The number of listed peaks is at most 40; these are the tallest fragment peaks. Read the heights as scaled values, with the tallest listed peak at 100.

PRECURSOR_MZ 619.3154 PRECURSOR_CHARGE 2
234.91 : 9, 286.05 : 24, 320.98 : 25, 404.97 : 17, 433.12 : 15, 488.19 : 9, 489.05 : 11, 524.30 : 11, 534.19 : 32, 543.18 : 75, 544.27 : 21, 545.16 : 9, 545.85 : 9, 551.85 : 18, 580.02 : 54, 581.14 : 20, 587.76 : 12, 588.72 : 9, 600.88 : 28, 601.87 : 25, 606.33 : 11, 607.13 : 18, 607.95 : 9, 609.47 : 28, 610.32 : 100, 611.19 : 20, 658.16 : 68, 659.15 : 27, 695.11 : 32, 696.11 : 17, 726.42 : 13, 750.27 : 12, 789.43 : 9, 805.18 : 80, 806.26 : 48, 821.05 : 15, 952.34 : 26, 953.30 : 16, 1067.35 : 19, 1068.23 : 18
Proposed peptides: {"GLDFFDPSLAR": "99%"}
PTMs: none; Theoretical neutral mass: 1236.6139 Da; Cleavages seen: 5 of 10; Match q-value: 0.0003; Species: Ceratopteris richardii; Stretches of unproven order: G1-L2, P7-R11
Fragment assignments:
b(3) 286.05
a(4) 404.97
b(4) 433.12
y(9)^2 534.19
y(5) 543.18
y(5)+i 544.27
b(5) 580.02
b(5)+i 581.14
p-H2O^2 610.32
y(6) 658.16
y(6)+i 659.15
b(6) 695.11
b(6)+i 696.11
y(7) 805.18
y(7)+i 806.26
y(8) 952.34
y(8)+i 953.30
y(9) 1067.35

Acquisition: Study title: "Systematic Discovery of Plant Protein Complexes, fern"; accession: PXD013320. In terms of species, the sample is from Ceratopteris richardii. Sample conditions: run type: fraction series; material: frond extract; extract: native extract, size exclusion chromatography. Proteolytic enzyme: trypsin. The mass spectrometer was Orbitrap Fusion. Fragment masses are of low resolution, good to about 0.5 m/z.